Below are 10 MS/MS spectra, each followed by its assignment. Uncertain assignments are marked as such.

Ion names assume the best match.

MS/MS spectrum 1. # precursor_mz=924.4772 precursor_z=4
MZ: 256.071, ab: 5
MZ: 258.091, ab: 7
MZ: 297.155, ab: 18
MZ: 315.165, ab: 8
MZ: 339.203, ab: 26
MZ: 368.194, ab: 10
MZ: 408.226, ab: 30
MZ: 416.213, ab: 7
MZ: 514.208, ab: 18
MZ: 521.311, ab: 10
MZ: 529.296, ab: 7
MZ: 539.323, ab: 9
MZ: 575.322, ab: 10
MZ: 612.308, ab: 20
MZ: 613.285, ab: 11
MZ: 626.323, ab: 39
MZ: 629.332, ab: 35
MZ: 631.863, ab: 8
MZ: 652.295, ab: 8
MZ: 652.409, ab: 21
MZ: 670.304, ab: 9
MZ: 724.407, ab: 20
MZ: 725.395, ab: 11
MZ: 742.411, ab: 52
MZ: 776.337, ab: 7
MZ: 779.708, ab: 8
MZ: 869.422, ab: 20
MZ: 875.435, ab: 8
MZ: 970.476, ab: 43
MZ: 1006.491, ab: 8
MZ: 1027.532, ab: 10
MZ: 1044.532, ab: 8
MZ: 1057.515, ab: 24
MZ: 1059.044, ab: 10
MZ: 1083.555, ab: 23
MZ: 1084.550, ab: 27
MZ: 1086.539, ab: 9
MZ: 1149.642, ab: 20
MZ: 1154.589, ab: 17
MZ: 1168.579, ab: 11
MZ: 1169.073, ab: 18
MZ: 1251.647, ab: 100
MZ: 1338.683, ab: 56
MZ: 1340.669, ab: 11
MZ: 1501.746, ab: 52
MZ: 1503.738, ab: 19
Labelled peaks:
y7 869.422
y8 +T 970.476
y9 +L 1083.555
y10 +A 1154.589
y11 +P 1251.647
y11^2+ 626.323
y12 +S 1338.683
y13 +Y 1501.746
y20^2+ 1057.515
b3 +NVT 315.165
b7 629.332
b8 +I 742.411
b3-H2O 297.155
b4-H2O 368.194
b7-NH3 612.308
b8-H2O 724.407
b8-NH3 725.395
b12-H2O 1149.642
int. PC(cam) 258.091
int. IPQ 339.203
int. PC(cam)AGGA 514.208
int. PQISL 539.323
y9 iso1 1084.550
Rank 1: NVTASGVIPQISLIMGPC(cam)AGGAVYSPALTD(-h2o)FTFMVK
Match confidence: very low, 35%
Other possibilities: something else (moderate, 65%)

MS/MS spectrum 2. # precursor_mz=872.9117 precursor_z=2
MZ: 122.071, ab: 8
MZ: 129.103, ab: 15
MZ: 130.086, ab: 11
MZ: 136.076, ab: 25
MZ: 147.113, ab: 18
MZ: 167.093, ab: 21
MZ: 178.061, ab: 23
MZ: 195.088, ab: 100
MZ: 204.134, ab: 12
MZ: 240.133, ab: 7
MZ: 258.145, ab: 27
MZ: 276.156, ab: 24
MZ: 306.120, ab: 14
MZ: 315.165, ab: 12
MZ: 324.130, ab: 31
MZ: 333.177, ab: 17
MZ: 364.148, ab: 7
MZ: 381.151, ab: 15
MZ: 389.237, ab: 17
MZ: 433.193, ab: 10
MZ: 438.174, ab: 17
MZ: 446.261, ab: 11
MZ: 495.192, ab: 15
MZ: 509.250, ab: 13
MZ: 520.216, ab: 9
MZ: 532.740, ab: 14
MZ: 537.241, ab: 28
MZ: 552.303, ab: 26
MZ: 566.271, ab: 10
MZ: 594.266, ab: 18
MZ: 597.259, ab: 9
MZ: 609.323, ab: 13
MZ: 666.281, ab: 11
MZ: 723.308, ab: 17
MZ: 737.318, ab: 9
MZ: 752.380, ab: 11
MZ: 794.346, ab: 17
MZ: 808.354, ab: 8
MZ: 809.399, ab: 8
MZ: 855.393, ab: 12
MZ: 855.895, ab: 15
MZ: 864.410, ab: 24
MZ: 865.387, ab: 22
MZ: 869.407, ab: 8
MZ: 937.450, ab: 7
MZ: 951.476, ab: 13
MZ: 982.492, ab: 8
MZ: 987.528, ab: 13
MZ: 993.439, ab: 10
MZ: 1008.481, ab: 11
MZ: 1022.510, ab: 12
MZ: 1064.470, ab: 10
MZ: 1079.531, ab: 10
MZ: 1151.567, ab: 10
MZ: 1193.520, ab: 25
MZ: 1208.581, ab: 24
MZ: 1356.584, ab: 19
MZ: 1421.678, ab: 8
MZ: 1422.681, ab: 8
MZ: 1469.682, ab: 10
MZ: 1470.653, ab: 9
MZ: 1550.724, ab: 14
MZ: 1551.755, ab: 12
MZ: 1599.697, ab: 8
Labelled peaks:
y1 +K 147.113
y2 +E 276.156
y3 +I 389.237
y4 +Y 552.303
y6 +AE 752.380
y8 +AQ 951.476
y9 +A 1022.510
y10 +E(cam) 1208.581
y12 +NV 1421.678
y13 +E 1550.724
b2 +GH 195.088
b3 +E 324.130
b4 +N 438.174
b5 +V 537.241
b6 +E(cam) 723.308
b7 +A 794.346
b8 +A 865.387
b8^2+ 433.193
b9 +Q 993.439
b10 +A 1064.470
b10^2+ 532.740
b11 +E 1193.520
b11^2+ 597.259
b12 +Y 1356.584
b13 +I 1469.682
y1-H2O 129.103
y1-NH3 130.086
y2-H2O 258.145
b3-H2O 306.120
b5-NH3 520.216
a2 167.093
a5 509.250
int. AEY 364.148
int. HEN 381.151
imm Y 136.076
y12 iso1 1422.681
Rank 1: GHENVE(cam)AAQAEYIEK
Match confidence: moderate, 70%
Other possibilities: something else (very low, 30%)

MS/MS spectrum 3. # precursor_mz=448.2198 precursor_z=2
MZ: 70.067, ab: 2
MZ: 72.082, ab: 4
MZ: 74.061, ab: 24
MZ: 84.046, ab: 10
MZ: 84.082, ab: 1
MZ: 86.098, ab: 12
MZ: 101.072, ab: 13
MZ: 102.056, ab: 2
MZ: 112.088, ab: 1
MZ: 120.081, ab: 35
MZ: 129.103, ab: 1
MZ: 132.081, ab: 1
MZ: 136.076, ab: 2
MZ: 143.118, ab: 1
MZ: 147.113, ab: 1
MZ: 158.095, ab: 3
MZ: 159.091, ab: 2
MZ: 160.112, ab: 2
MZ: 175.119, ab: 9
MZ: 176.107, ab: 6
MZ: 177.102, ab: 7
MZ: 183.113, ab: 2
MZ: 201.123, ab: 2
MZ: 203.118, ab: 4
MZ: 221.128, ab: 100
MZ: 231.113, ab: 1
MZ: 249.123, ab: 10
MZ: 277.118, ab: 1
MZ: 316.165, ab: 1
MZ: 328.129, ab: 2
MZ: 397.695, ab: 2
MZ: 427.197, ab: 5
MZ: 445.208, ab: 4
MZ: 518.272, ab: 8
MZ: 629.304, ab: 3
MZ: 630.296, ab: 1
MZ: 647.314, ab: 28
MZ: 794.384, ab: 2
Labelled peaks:
y1 +R 175.119
y4 +D(-h2o)FV 518.272
y5 +E 647.314
y6 +F 794.384
y6^2+ 397.695
b2 +TF 249.123
y5-H2O 629.304
b2-H2O 231.113
a1 74.061
a2 221.128
int. FE 277.118
imm V 72.082
imm E-H2O 84.046
imm E 102.056
imm R-NH3 112.088
imm F 120.081
Rank 1: TFED(-h2o)FVR
Match confidence: high, 85%
Other possibilities: something else (very low, 15%)

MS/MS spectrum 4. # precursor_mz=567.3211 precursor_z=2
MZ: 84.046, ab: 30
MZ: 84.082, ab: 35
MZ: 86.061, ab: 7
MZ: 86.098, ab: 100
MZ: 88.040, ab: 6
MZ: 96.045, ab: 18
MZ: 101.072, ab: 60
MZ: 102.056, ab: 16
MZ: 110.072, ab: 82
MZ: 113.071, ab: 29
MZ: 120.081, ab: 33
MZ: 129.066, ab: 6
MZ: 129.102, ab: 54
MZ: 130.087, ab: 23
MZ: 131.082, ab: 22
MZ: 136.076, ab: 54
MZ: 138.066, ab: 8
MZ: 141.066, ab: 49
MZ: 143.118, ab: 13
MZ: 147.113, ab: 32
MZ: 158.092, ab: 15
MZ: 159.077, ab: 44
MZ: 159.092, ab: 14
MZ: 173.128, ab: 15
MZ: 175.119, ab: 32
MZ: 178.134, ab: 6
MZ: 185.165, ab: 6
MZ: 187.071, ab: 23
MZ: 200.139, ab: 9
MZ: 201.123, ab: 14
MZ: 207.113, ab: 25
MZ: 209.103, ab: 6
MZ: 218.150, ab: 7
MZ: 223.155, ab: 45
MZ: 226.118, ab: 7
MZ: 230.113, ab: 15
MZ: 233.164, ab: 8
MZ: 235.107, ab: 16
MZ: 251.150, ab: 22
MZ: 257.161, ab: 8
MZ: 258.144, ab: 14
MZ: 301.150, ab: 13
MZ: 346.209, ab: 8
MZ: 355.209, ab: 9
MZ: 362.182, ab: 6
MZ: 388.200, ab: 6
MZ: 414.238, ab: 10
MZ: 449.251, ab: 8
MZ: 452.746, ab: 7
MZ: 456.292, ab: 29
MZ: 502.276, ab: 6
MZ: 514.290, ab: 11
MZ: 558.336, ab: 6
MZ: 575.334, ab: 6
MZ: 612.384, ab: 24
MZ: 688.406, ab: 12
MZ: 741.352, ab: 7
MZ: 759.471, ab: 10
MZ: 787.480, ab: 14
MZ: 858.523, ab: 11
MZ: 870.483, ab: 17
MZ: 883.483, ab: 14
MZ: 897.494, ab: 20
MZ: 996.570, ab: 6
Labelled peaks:
y1 +K 147.113
y3 +GD(-h2o) 301.150
y4 +L 414.238
y8 883.483
y9 +I 996.570
b2 +HI 251.150
y1-H2O 129.102
y1-NH3 130.087
y2-H2O 226.118
b3-H2O 362.182
a2 223.155
imm E-H2O 84.046
imm K-NH3 84.082
imm L/I 86.098
imm Q 101.072
imm E 102.056
imm H 110.072
Rank 1: HIEIQVLGD(-h2o)K
Match confidence: moderate, 75%
Other possibilities: something else (very low, 25%)

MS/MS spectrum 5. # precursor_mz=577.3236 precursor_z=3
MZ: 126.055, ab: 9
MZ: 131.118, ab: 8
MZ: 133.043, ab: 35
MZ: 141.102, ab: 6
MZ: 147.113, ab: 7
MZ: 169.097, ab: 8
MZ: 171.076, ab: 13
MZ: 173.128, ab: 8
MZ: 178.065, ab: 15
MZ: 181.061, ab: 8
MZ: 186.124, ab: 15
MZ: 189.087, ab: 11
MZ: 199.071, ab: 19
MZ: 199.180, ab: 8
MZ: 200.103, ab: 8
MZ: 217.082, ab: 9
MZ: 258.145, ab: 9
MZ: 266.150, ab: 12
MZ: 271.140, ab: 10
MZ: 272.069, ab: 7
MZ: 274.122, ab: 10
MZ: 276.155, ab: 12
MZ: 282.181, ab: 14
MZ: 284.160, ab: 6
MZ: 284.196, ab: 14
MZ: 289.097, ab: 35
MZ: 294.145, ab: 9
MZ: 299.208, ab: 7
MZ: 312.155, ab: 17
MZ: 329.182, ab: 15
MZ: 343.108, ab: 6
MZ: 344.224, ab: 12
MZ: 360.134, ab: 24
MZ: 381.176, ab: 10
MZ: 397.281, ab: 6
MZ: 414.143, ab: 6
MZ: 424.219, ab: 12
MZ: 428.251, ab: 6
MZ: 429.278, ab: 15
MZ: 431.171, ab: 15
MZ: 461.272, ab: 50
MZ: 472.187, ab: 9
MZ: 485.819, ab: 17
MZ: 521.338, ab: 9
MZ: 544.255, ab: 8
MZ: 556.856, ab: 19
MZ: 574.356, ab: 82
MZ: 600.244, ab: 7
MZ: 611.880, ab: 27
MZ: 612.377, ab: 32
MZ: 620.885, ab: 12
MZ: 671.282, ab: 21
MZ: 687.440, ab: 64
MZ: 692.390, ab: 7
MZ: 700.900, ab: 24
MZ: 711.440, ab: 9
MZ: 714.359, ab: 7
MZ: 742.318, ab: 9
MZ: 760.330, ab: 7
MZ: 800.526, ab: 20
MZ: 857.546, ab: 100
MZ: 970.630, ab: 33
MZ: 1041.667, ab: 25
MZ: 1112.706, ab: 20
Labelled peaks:
y1 +K 147.113
y2 +E 276.155
y3 +K(cam) 461.272
y4 +L 574.356
y5 +I 687.440
y5^2+ 344.224
y6 +L 800.526
y7 +G 857.546
y7^2+ 429.278
y8 +L 970.630
y8^2+ 485.819
y9 +A 1041.667
y9^2+ 521.338
y10 +A 1112.706
y10^2+ 556.856
y11^2+ +Q 620.885
y12^2+ +C(cam) 700.900
b2 +ES 217.082
b7 760.330
y2-H2O 258.145
y11-H2O^2+ 611.880
y11-NH3^2+ 612.377
y12-NH3^2+ 692.390
b2-H2O 199.071
b3-H2O 312.155
b4-H2O 472.187
b5-H2O 600.244
b6-H2O 671.282
b7-H2O 742.318
a2 189.087
int. QA 200.103
int. QAA 271.140
int. LC(cam) 274.122
int. LGL 284.196
int. C(cam)Q 289.097
int. LK(cam) 299.208
int. C(cam)QA 360.134
int. LGLI 397.281
int. LK(cam)E 428.251
int. C(cam)QAA 431.171
imm C(cam) 133.043
Rank 1: ESLC(cam)QAALGLILK(cam)EK
Match confidence: moderate, 75%
Other possibilities: something else (very low, 25%)

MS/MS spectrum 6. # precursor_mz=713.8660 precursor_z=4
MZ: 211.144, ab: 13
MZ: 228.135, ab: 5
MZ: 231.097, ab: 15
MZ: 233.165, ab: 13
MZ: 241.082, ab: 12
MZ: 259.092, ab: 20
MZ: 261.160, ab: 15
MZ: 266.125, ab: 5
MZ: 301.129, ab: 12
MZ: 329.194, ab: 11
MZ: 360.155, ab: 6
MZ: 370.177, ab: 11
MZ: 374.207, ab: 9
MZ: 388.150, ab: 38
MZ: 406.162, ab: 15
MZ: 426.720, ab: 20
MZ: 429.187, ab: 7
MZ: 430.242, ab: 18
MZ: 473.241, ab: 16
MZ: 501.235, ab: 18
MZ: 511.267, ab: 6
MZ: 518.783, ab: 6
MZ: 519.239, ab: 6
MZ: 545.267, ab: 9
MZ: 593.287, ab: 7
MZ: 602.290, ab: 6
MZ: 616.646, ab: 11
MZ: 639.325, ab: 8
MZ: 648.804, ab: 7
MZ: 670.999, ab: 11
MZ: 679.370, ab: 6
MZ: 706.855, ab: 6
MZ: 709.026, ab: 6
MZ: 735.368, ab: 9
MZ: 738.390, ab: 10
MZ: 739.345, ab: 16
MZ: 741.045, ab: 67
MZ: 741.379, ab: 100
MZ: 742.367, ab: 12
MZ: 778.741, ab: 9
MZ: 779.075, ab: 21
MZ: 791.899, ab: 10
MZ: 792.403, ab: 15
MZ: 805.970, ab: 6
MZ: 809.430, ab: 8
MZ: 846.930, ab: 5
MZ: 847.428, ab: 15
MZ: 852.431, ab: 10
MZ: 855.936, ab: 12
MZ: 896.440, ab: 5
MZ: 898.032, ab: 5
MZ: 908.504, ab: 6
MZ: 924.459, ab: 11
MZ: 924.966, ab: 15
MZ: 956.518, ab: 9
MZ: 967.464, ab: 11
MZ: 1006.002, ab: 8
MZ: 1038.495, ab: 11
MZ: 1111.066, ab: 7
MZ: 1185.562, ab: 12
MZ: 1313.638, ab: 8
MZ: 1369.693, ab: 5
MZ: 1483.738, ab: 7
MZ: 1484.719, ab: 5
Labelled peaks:
y3 +PGR 329.194
y4 +T 430.242
y5 +D 545.267
y6 +H(cam) 739.345
y6^2+ 370.177
y7 +L 852.431
y7^2+ 426.720
y8 +D 967.464
y9 +A 1038.495
y10 +F 1185.562
y10^2+ 593.287
y11 +Q 1313.638
y12^2+ +V 706.855
y13 +A 1483.738
y13^2+ 742.367
y14^2+ +V 791.899
y15^2+ +Q 855.936
y16^2+ +H 924.459
y16^3+ 616.646
y17^2+ +Y 1006.002
y17^3+ 670.999
y19^2+ +PI 1111.066
y19^3+ 741.045
y20^3+ +I 778.741
b2 +EE 259.092
b3 +F 406.162
b4 +L 519.239
b11 1369.693
y11-NH3^2+ 648.804
y15-H2O^2+ 846.930
y15-NH3^2+ 847.428
b2-H2O 241.082
b3-H2O 388.150
b4-H2O 501.235
a2 231.097
int. IP 211.144
int. QV 228.135
int. FL-CO 233.165
int. FL 261.160
int. HQ 266.125
int. YH 301.129
int. PIY 374.207
int. YHQ 429.187
int. PIYH 511.267
int. PIYHQ 639.325
int. PIYHQV 738.390
y19^3+ iso1 741.379
y20^3+ iso1 779.075
y14^2+ iso1 792.403
y16^2+ iso1 924.966
Rank 1: EEFLIPIYHQVAVQFADLH(cam)DTPGR
Match confidence: low, 55%
Other possibilities: EEFLIPIYHQVAVQFADLHD(cam)TPGR (very low, 20%); something else (very low, 25%)

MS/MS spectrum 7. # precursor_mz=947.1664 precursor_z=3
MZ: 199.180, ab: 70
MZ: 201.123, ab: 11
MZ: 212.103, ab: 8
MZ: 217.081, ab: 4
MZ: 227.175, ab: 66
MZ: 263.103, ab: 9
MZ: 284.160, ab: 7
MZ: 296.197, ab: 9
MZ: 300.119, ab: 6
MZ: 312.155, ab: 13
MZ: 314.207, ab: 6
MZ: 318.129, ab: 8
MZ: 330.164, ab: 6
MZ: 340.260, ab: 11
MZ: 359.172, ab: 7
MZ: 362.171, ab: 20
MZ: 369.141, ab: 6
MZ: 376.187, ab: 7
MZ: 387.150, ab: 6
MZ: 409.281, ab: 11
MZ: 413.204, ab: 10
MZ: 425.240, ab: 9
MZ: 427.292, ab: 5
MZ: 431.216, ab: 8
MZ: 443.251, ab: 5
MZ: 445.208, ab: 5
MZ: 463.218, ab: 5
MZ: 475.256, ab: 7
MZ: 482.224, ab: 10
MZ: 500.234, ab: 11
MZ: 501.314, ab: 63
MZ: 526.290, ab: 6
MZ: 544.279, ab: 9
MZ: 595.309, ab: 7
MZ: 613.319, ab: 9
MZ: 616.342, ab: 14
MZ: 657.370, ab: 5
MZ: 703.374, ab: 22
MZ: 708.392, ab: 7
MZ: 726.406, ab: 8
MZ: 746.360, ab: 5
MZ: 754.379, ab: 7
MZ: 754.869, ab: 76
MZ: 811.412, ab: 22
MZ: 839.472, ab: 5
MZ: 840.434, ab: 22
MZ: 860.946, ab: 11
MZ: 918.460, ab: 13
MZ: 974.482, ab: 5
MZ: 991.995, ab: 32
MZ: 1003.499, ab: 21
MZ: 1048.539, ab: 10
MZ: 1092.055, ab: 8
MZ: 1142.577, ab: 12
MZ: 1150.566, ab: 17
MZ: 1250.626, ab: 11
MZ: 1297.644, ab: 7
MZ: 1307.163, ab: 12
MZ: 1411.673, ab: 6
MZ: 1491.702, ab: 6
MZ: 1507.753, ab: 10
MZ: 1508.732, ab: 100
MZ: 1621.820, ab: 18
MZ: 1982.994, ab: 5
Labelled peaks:
y4 501.314
y5 +N(deam) 616.342
y6 +S 703.374
y7 +H 840.434
y8 +Y 1003.499
y9 +F 1150.566
y10 +F 1297.644
y11 +N 1411.673
y12 +P 1508.732
y12^2+ 754.869
y13 +L 1621.820
y13^2+ 811.412
y14^2+ +V 860.946
y15^2+ +D 918.460
y16 +F 1982.994
y16^2+ 991.995
y17^2+ +I 1048.539
y18^2+ +S 1092.055
y19^2+ +T 1142.577
y22^2+ +LSE 1307.163
b2 +LI 227.175
b3 +L 340.260
b4 +S 427.292
y12-NH3 1491.702
y12-NH3^2+ 746.360
b4-H2O 409.281
b7-H2O 726.406
a2 199.180
int. LS 201.123
int. PN 212.103
int. SE 217.081
int. FD 263.103
int. ILS-H2O 296.197
int. SET-H2O 300.119
int. LSE-H2O 312.155
int. ILS 314.207
int. SET 318.129
int. LSE 330.164
int. PNF 359.172
int. FDV 362.171
int. IFD 376.187
int. DVLP 425.240
int. LSET 431.216
int. ILSE 443.251
int. SIFD 463.218
int. IFDV 475.256
Rank 1: LILSETSIFDVLPNFFYHSN(deam)QVVR
Match confidence: very high, 98%
Other possibilities: none

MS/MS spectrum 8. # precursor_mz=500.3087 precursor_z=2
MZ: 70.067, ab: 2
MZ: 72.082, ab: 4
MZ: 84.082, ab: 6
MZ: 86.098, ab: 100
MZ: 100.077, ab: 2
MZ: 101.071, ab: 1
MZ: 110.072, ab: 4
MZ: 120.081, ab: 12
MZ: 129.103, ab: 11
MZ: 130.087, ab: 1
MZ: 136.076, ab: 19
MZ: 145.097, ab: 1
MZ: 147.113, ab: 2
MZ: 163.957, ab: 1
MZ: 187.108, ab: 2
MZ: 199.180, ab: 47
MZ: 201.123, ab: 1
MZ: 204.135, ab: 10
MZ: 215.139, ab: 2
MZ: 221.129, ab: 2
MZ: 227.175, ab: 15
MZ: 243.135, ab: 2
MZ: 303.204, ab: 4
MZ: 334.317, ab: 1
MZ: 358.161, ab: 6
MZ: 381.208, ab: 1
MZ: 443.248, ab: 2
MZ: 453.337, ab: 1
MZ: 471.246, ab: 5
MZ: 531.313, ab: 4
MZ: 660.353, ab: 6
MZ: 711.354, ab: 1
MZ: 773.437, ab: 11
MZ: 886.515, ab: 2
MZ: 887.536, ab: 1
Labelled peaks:
y1 +K(cam) 204.135
y2 +V 303.204
y4 +DL 531.313
y5 +E 660.353
y6 +L 773.437
y7 +L 886.515
b2 +LL 227.175
y1-NH3 187.108
a2 199.180
int. LE-CO 215.139
int. LE 243.135
int. LED 358.161
int. LLED 471.246
imm V 72.082
imm L/I 86.098
Rank 1: LLLEDLVK(cam)
Match confidence: very low, 30%
Other possibilities: LLLED(cam)LVK (very low, 30%); something else (low, 40%)

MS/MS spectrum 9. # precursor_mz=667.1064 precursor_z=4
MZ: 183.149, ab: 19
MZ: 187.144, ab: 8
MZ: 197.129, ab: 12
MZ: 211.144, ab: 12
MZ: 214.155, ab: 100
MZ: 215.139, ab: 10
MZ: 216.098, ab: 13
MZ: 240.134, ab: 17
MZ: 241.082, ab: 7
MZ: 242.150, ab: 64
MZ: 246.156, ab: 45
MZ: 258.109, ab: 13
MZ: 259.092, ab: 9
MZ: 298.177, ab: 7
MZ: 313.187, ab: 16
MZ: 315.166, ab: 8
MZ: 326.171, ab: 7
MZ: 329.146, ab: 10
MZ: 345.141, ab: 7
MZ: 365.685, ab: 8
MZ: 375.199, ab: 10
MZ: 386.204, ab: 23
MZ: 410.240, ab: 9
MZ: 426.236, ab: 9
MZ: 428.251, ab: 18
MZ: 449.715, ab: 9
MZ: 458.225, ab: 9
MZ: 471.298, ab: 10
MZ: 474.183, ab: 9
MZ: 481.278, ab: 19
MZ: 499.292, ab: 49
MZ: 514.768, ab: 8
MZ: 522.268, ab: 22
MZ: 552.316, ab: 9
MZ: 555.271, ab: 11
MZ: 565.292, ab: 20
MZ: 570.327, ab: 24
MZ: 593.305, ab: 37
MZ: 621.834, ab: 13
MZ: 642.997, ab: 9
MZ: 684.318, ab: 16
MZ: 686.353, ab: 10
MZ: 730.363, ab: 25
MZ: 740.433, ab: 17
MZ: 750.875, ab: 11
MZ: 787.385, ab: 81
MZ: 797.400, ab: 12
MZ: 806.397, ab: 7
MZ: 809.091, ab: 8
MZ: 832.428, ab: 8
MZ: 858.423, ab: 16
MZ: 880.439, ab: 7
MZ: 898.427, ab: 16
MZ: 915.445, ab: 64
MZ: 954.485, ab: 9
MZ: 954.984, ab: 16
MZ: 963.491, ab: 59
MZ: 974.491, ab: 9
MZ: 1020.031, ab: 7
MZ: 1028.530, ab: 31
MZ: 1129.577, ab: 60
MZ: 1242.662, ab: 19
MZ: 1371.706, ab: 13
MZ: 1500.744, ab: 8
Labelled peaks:
y2 +AR 246.156
y3 +E 375.199
y4 +F 522.268
y5 +A 593.305
y6 +H 730.363
y6^2+ 365.685
y7 +G 787.385
y8 +Q 915.445
y8^2+ 458.225
y9 +L 1028.530
y9^2+ 514.768
y10 +T 1129.577
y10^2+ 565.292
y11 +I 1242.662
y11^2+ 621.834
y12 +E 1371.706
y12^2+ 686.353
y13 +E 1500.744
y13^2+ 750.875
y15^2+ +SQ 858.423
y17^2+ +PL 963.491
y18^2+ +I 1020.031
y23^3+ 832.428
b2 +(cam)-IA 242.150
b3 +A 313.187
b7 740.433
y8-NH3^2+ 449.715
y14-NH3^2+ 806.397
y17-H2O^2+ 954.485
y17-NH3^2+ 954.984
b8-H2O^2+ 410.240
a2 214.155
int. IP-CO 183.149
int. IT-CO 187.144
int. IT-H2O 197.129
int. IP 211.144
int. IT 215.139
int. SQ 216.098
int. EE-H2O 241.082
int. QE 258.109
int. EE 259.092
int. PLS 298.177
int. GEK 315.166
int. AAGE 329.146
int. SQE 345.141
int. AGEK 386.204
int. PLSQ 426.236
int. GEKI 428.251
int. SQEE 474.183
int. PLSQEE 684.318
Rank 1: (cam)-IAAGEKIPLSQEEITLQGHAFEAR
Match confidence: high, 85%
Other possibilities: something else (very low, 15%)

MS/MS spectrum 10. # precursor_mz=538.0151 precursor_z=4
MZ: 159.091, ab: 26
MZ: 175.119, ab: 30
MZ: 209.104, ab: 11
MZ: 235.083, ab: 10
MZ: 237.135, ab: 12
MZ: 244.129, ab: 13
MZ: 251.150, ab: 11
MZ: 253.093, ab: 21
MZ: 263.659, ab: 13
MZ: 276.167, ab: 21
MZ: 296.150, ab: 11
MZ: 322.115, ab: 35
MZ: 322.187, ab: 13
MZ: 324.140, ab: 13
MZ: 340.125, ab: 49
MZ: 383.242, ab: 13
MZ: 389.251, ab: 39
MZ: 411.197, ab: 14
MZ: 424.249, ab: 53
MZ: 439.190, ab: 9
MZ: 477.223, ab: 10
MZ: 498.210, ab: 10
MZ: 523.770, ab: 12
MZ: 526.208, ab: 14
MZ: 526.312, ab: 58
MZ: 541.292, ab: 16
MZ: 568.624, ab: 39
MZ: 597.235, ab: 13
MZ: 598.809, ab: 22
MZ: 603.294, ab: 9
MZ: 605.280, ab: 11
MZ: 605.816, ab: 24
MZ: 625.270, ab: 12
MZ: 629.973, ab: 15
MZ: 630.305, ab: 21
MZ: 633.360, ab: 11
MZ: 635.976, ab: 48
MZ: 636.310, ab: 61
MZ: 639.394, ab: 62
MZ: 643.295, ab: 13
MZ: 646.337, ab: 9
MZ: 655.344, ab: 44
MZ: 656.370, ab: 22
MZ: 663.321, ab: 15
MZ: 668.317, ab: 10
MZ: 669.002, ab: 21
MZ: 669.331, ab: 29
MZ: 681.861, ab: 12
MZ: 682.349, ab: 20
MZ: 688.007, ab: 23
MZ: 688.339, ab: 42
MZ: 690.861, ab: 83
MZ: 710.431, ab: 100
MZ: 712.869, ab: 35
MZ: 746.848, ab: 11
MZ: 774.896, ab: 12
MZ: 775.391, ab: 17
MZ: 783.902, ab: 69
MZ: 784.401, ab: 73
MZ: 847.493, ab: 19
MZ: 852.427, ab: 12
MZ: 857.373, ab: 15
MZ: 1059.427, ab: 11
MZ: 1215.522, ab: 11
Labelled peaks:
y1 +R 175.119
y2 +T 276.167
y3 +L 389.251
y4 +H 526.312
y4^2+ 263.659
y5 +L 639.394
y6 +A 710.431
y7 +H 847.493
y7^2+ 424.249
y9^2+ +D(-h2o)H 541.292
y11^2+ +LD 655.344
y12^2+ +A 690.861
y13^2+ +W 783.902
y14^2+ +H 852.427
y14^3+ 568.624
y16^3+ +SD 635.976
y17^3+ +V 669.002
y18^3+ +G 688.007
b3 +SGV 244.129
b9^2+ 477.223
y11-H2O^2+ 646.337
y12-H2O^2+ 681.861
y12-NH3^2+ 682.349
y13-H2O^2+ 774.896
y13-NH3^2+ 775.391
int. HA 209.104
int. D(-h2o)H 235.083
int. LH 251.150
int. DH 253.093
int. SDH-H2O 322.115
int. HAL 322.187
int. SDH 340.125
int. SDHW 526.208
imm W 159.091
y16^3+ iso1 636.310
y17^3+ iso1 669.331
y18^3+ iso1 688.339
y13^2+ iso1 784.401
Rank 1: SGVSDHWALDD(-h2o)HHALHLTR
Match confidence: moderate, 75%
Other possibilities: SGVSDHWALD(-h2o)DHHALHLTR (very low, 10%)

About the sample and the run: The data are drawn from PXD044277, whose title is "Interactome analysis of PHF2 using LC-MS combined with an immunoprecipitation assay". Taxonomy: Homo sapiens. HepG2 cells transfected with Flag/SBP-PHF2; anti-Flag or streptavidin affinity pull-down; SDS-PAGE, in-gel reduction, alkylation and trypsin digestion; nanoLC (Easy nLC-1000) Q Exactive, data-dependent top-20 MS/MS, 70 min gradient. Recorded for this sample: strain: HepG2; material: cells; genotype: overexpression of Flag/SBP-tagged PHF2; extract: streptavidin affinity pull-down; treatment: bait: Flag/SBP-PHF2. Digestion of the proteins employed trypsin. The mass spectrometer used was Q Exactive, with HCD as the fragmentation method.